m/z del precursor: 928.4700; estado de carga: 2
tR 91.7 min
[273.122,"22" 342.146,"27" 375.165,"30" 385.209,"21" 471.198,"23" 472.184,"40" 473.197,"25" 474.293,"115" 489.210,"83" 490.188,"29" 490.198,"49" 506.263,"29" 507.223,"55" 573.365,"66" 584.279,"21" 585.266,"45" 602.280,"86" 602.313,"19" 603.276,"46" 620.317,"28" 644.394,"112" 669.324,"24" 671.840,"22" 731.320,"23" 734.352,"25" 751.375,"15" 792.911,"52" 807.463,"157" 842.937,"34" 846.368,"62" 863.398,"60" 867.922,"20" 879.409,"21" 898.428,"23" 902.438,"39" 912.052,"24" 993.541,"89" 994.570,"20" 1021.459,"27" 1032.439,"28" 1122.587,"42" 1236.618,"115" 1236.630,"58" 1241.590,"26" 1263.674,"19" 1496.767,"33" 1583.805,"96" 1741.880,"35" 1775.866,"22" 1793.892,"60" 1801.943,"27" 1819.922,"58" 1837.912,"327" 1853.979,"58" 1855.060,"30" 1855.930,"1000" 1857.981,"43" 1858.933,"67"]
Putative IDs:
1. NGTSFLNEWYAVDLVK [0.99]
Molecular formula: C86H126N20O26; Theoretical neutral mass: 1854.9152 Da; Error: +5.5 ppm; Share of listed intensity explained: 60%; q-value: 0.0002
Peak labels:
[273.122,"22"(b3) 342.146,"27"(b4-H2O) 375.165,"30"(n/a) 385.209,"21"(n/a) 471.198,"23"(n/a) 472.184,"40"(n/a) 473.197,"25"(n/a) 474.293,"115"(y4) 489.210,"83"(b5-H2O) 490.188,"29"(n/a) 490.198,"49"(b5-NH3) 506.263,"29"(n/a) 507.223,"55"(b5) 573.365,"66"(y5) 584.279,"21"(n/a) 585.266,"45"(n/a) 602.280,"86"(n/a) 602.313,"19"(n/a) 603.276,"46"(b6-NH3) 620.317,"28"(n/a) 644.394,"112"(y6) 669.324,"24"(n/a) 671.840,"22"(n/a) 731.320,"23"(n/a) 734.352,"25"(b7) 751.375,"15"(n/a) 792.911,"52"(n/a) 807.463,"157"(y7) 842.937,"34"(y14++) 846.368,"62"(b8-NH3) 863.398,"60"(b8) 867.922,"20"(n/a) 879.409,"21"(n/a) 898.428,"23"(n/a) 902.438,"39"(n/a) 912.052,"24"(n/a) 993.541,"89"(y8) 994.570,"20"(n/a) 1021.459,"27"(n/a) 1032.439,"28"(b9-NH3) 1122.587,"42"(y9) 1236.618,"115"(n/a) 1236.630,"58"(y10) 1241.590,"26"(n/a) 1263.674,"19"(n/a) 1496.767,"33"(y12) 1583.805,"96"(y13) 1741.880,"35"(y15) 1775.866,"22"(n/a) 1793.892,"60"(n/a) 1801.943,"27"(n/a) 1819.922,"58"(n/a) 1837.912,"327"(n/a) 1853.979,"58"(n/a) 1855.060,"30"(n/a) 1855.930,"1000"(parent) 1857.981,"43"(n/a) 1858.933,"67"(n/a)]

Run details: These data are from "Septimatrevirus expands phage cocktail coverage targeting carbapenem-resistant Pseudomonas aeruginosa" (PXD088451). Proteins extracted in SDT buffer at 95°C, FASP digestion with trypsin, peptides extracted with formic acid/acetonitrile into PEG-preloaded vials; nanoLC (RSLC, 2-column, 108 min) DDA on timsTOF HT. The protease here was trypsin. Spectrometer: timsTOF HT.